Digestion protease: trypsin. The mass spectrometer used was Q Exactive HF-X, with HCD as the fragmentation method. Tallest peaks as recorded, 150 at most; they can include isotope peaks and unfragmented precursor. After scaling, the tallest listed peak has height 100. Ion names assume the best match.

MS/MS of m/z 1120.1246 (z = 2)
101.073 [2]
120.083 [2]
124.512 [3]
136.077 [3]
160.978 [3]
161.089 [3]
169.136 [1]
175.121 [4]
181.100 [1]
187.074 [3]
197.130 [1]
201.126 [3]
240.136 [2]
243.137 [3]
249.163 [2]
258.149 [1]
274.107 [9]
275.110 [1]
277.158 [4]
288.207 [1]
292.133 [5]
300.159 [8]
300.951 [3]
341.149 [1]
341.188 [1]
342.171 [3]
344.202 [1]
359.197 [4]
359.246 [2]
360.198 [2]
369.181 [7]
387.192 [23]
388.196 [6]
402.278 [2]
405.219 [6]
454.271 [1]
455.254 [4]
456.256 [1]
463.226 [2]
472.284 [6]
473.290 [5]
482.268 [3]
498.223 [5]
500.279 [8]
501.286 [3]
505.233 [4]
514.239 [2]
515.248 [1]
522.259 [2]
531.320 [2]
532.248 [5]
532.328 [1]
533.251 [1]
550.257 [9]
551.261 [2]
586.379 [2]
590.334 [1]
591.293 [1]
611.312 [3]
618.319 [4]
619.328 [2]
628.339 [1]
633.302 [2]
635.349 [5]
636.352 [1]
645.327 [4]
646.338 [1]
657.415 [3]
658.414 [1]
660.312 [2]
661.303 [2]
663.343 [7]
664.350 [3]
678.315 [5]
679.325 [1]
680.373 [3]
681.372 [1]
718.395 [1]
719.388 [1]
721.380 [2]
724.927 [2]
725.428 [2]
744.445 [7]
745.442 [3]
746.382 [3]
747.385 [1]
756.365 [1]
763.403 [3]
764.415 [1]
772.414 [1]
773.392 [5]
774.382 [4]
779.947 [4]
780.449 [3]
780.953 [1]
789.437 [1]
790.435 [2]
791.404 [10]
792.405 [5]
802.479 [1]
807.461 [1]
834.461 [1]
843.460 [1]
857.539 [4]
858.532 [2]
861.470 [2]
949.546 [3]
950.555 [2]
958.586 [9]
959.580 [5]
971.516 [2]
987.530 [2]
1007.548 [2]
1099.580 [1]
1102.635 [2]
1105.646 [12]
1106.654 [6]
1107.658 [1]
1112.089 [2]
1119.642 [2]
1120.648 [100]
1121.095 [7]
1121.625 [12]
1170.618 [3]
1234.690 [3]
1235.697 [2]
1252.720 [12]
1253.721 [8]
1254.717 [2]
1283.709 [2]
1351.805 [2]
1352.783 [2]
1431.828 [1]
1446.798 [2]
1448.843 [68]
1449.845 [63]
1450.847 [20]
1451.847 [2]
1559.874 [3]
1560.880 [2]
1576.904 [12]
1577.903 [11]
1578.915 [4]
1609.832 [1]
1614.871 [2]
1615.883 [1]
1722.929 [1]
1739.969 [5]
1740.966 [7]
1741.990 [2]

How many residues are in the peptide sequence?
Number of residues: 20.

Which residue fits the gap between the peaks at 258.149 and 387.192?
Observed 129.043, residue mass 129.043, matched to glutamate (E).

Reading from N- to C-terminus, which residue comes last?
Arginine, R.

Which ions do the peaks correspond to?
101.073 [imm. Q], 120.083 [imm. F], 136.077 [imm. Y], 169.136 [int. PV-CO], 175.121 [y1], 187.074 [int. GE], 197.130 [int. PV], 201.126 [b2], 240.136 [b3-H2O], 243.137 [int. EL], 249.163 [int. LY-CO], 258.149 [b3], 274.107 [int. SGE], 275.110 [int. SGE isotope], 277.158 [int. LY], 288.207 [y2], 292.133 [int. YQ], 300.159 [int. GEL], 344.202 [int. PVF], 359.197 [a4], 359.246 [y3], 360.198 [a4 isotope], 369.181 [b4-H2O], 387.192 [b4], 388.196 [b4 isotope], 405.219 [int. LYQ], 463.226 [int. GELY], 472.284 [a5], 482.268 [b5-H2O], 500.279 [b5], 501.286 [b5 isotope], 586.379 [y5], 635.349 [a6], 636.352 [a6 isotope], 645.327 [b6-H2O], 657.415 [y6], 658.414 [y6 isotope], 663.343 [b6], 664.350 [b6 isotope], 724.927 [y13 2+], 725.428 [y13 2+ isotope], 744.445 [y7], 745.442 [y7 isotope], 763.403 [a7], 773.392 [b7-H2O], 774.382 [b7-NH3], 779.947 [y14-H2O 2+], 780.449 [y14-H2O 2+ isotope], 780.953 [y14-H2O 2+ 2nd isotope], 791.404 [b7], 792.405 [b7 isotope], 857.539 [y8], 958.586 [y9], 987.530 [b9], 1105.646 [y10], 1106.654 [y10 isotope], 1107.658 [y10 2nd isotope], 1252.720 [y11], 1253.721 [y11 isotope], 1254.717 [y11 2nd isotope], 1431.828 [y13-NH3], 1448.843 [y13], 1449.845 [y13 isotope], 1450.847 [y13 2nd isotope], 1451.847 [y13 3rd isotope], 1559.874 [y14-NH3], 1560.880 [y14-NH3 isotope], 1576.904 [y14], 1577.903 [y14 isotope], 1578.915 [y14 2nd isotope], 1722.929 [y15-NH3], 1739.969 [y15], 1740.966 [y15 isotope]

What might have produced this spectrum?
LSGELYQPVFFTLSALNALR
Probability: 0.99

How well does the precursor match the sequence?
Against the calculated m/z of 1120.1097, the error is +13.3 ppm.

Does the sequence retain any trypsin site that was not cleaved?
No, none.

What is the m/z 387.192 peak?
m/z 387.192 corresponds to b4, i.e. the first 4 residues (LSGE), charge 1+.

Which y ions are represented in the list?
y1, y2, y3, y5, y6, y7, y8, y9, y10, y11, y13, y14 and y15.